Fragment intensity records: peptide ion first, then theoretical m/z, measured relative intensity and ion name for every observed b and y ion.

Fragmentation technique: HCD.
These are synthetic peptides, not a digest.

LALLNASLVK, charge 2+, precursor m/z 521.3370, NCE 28
147.113; 10 [y1]
185.128; 100 [b2]
246.181; 6 [y2]
298.213; 50 [b3]
316.192; 1 [y6++]
359.265; 4 [y3]
372.734; 3 [y7++]
411.297; 4 [b4]
429.276; 28 [y8++]
446.297; 10 [y4]
464.795; 3 [y9++]
517.334; 13 [y5]
525.340; 1 [b5]
596.377; 1 [b6]
631.377; 75 [y6]
683.409; 1 [b7]
744.461; 62 [y7]
796.493; 1 [b8]
857.545; 65 [y8]
895.561; 1 [b9]
928.583; 24 [y9]

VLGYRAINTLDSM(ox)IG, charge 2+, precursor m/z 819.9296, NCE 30
189.123; 26 [y2]
213.160; 35 [b2]
270.181; 10 [b3]
336.159; 30 [y3]
423.191; 9 [y4]
494.782; 28 [b9++]
538.218; 3 [y5]
551.324; 11 [b10++]
589.346; 16 [b5]
608.838; 43 [b11++]
652.354; 35 [b12++]
660.383; 13 [b6]
725.872; 5 [b13++]
773.467; 60 [b7]
887.510; 51 [b8]
988.557; 56 [b9]
1101.641; 76 [b10]
1206.615; 4 [y11]
1216.668; 100 [b11]
1303.700; 35 [b12]
1426.699; 7 [y13]
1450.736; 33 [b13]

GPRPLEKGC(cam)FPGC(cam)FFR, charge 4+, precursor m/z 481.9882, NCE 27
155.081; 5 [b2]
175.119; 12 [y1]
235.132; 5 [y3++]
261.163; 3 [b5++]
311.183; 13 [b3]
315.147; 10 [y4++]
322.187; 25 [y2]
325.685; 1 [b6++]
332.508; 2 [b9+++]
392.184; 24 [y6++]
432.889; 1 [b12+++]
469.256; 59 [y3]
498.258; 38 [b9++]
521.319; 15 [b5]
571.792; 100 [b10++]
590.957; 10 [y14+++]
629.286; 50 [y4]
648.830; 29 [b12++]
650.362; 17 [b6]
686.308; 44 [y5]
728.845; 10 [b13++]
778.457; 4 [b7]
783.361; 16 [y6]
802.379; 1 [b14++]
835.478; 2 [b8]
1142.578; 1 [b10]

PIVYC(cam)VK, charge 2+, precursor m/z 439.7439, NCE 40
147.113; 76 [y1]
211.144; 75 [b2]
246.181; 57 [y2]
310.213; 22 [b3]
406.212; 100 [y3]
473.276; 5 [b4]
569.275; 76 [y4]
633.307; 4 [b5]
668.344; 50 [y5]
781.428; 25 [y6]

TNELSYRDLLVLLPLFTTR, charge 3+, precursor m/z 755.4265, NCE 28
175.119; 7 [y1]
216.098; 4 [b2]
345.140; 3 [b3]
367.713; 21 [y6++]
490.228; 3 [b8++]
524.283; 8 [y4]
546.770; 5 [b9++]
603.312; 17 [b10++]
637.367; 4 [y5]
652.846; 21 [b11++]
709.388; 6 [b12++]
734.420; 100 [y6]
847.504; 19 [y7]
904.027; 8 [y15++]
960.569; 22 [y16++]
960.588; 22 [y8]
1025.091; 6 [y17++]
1059.656; 5 [y9]
1092.532; 8 [b9]
1205.616; 15 [b10]
1304.684; 17 [b11]
1417.769; 9 [b12]
1530.853; 9 [b13]

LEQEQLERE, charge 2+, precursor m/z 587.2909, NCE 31
148.060; 5 [y1]
243.134; 47 [b2]
304.162; 31 [y2]
337.677; 1 [y5++]
371.193; 16 [b3]
433.204; 40 [y3]
466.228; 7 [y7++]
500.235; 5 [b4]
530.749; 1 [y8++]
546.288; 44 [y4]
628.294; 4 [b5]
674.347; 50 [y5]
741.378; 2 [b6]
803.389; 64 [y6]
931.448; 100 [y7]
1060.491; 25 [y8]

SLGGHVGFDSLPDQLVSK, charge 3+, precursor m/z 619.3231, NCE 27
147.113; 5 [y1]
201.123; 15 [b2]
234.145; 4 [y2]
333.213; 2 [y3]
393.721; 66 [y7++]
435.709; 2 [b9++]
446.297; 2 [y4]
450.263; 4 [y8++]
452.225; 2 [b5]
479.225; 10 [b10++]
551.293; 3 [y10++]
551.294; 3 [b6]
574.356; 5 [y5]
608.315; 2 [b7]
689.383; 6 [y6]
702.872; 2 [y13++]
755.383; 6 [b8]
786.436; 100 [y7]
799.912; 3 [y15++]
828.423; 17 [y16++]
870.410; 6 [b9]
957.442; 30 [b10]
1070.526; 12 [b11]

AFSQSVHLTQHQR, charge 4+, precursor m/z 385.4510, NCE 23
175.119; 8 [y1]
219.113; 13 [b2]
303.178; 12 [y2]
307.167; 5 [y7+++]
340.190; 4 [y8+++]
391.717; 9 [y6++]
440.236; 10 [y3]
440.897; 72 [y11+++]
460.246; 40 [y7++]
489.920; 14 [y12+++]
509.781; 11 [y8++]
553.297; 100 [y9++]
568.295; 5 [y4]
617.326; 14 [y10++]
660.842; 27 [y11++]
669.343; 11 [y5]
782.427; 6 [y6]
919.486; 4 [y7]

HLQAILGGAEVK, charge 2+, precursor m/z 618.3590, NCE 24
147.113; 12 [y1]
246.181; 22 [y2]
251.150; 100 [b2]
367.221; 1 [b7++]
375.224; 2 [y3]
379.209; 12 [b3]
395.732; 1 [b8++]
431.251; 5 [b9++]
446.261; 1 [y4]
450.246; 11 [b4]
493.287; 1 [y10++]
495.772; 3 [b10++]
503.282; 3 [y5]
545.306; 1 [b11++]
549.830; 5 [y11++]
560.304; 18 [y6]
563.330; 16 [b5]
673.388; 20 [y7]
676.414; 13 [b6]
733.436; 3 [b7]
786.472; 11 [y8]
790.457; 2 [b8]
857.509; 25 [y9]
861.494; 5 [b9]
985.568; 78 [y10]
990.537; 24 [b10]
1089.605; 10 [b11]
1098.652; 16 [y11]

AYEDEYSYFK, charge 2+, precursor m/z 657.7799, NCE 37
147.113; 43 [y1]
235.108; 45 [b2]
294.181; 100 [y2]
364.150; 2 [b3]
457.245; 40 [y3]
479.177; 6 [b4]
544.277; 51 [y4]
707.340; 37 [y5]
836.383; 16 [y6]
951.409; 28 [y7]
1080.452; 28 [y8]
1243.515; 1 [y9]

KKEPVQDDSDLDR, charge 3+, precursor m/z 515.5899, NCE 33
129.102; 21 [b2++]
175.119; 45 [y1]
202.119; 1 [y3++]
242.150; 5 [b4++]
257.197; 8 [b2]
259.632; 1 [y4++]
290.146; 23 [y2]
291.684; 20 [b5++]
303.148; 4 [y5++]
355.713; 7 [b6++]
360.662; 2 [y6++]
386.240; 18 [b3]
403.230; 66 [y3]
413.227; 16 [b7++]
470.740; 14 [b8++]
483.293; 4 [b4]
518.257; 57 [y4]
531.739; 1 [y9++]
571.770; 10 [b10++]
580.265; 13 [y10++]
582.361; 22 [b5]
605.289; 93 [y5]
685.825; 2 [b12++]
708.834; 8 [y12++]
710.420; 5 [b6]
720.316; 60 [y6]
825.446; 2 [b7]
835.343; 100 [y7]
940.473; 2 [b8]
963.401; 26 [y8]
1062.470; 2 [y9]
1142.532; 1 [b10]
1159.523; 1 [y10]